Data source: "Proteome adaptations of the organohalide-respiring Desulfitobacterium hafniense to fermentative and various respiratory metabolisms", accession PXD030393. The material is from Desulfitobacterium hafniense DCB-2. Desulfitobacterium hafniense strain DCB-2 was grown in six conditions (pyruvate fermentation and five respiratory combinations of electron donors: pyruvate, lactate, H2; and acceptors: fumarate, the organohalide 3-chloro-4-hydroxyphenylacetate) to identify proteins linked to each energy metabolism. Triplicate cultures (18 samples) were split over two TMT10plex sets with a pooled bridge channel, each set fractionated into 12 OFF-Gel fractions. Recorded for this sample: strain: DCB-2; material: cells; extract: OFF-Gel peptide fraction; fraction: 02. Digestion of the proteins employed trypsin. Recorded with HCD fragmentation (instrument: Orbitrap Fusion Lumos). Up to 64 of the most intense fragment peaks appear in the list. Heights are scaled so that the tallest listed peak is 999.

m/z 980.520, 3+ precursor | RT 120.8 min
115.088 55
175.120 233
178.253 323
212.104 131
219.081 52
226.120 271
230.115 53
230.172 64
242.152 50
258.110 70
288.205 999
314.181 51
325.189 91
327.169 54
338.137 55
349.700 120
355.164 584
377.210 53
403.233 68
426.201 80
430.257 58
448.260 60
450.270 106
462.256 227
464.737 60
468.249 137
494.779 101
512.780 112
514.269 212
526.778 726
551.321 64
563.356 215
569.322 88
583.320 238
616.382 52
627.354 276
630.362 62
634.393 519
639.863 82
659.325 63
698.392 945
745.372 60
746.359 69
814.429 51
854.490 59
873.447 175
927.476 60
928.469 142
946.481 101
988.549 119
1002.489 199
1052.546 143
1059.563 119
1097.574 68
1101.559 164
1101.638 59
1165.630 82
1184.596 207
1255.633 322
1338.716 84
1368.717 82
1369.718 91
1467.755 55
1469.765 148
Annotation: y1 at 175.120, y2 at 288.205, y3 at 403.233, y5 at 630.362, y7 at 873.447, y8 at 1002.489, y9 at 1101.559, b1 at 377.210, b2 at 514.269, b3 at 627.354, b3++ at 314.181, b4 at 698.392, b4++ at 349.700, b6++ at 462.256, b7 at 1052.546, b7++ at 526.778, b8 at 1165.630, b8++ at 583.320, b9++ at 639.863, y10-CH4SO at 1184.596, y11-CH4SO at 1255.633, y12-CH4SO at 1368.717, y13-CH4SO at 1469.765, b2-CH4SO at 450.270, b3-CH4SO at 563.356, b4-CH4SO at 634.393, b7-CH4SO at 988.549, b8-CH4SO at 1101.638, int(QT-H2O) at 212.104, int(AM(ox)) at 219.081, int(PQ) at 226.120, int(QT) at 230.115, int(LQ) at 242.152, int(QE) at 258.110, int(PQE) at 355.164, int(APQE) at 426.201, int(PQEI) at 468.249, cleaved tag at 230.172, y12-CH4SO isotope at 1369.718
Candidates, best first:
* (tmt)-M(ox)HLAPQEILQTIAM(ox)VENENLDIR, 99%
Molecular formula: C123[13C]4H212N33[15N]O41S2; Explained intensity: 80%; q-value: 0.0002; Protein: UPF0210 protein Dhaf_1127 (Dhaf_1127, B8FZW3); Protein's organism: Desulfitobacterium hafniense; Order not shown by the fragments: P5-Q6, Q10-M14, N17-E18, N19-L20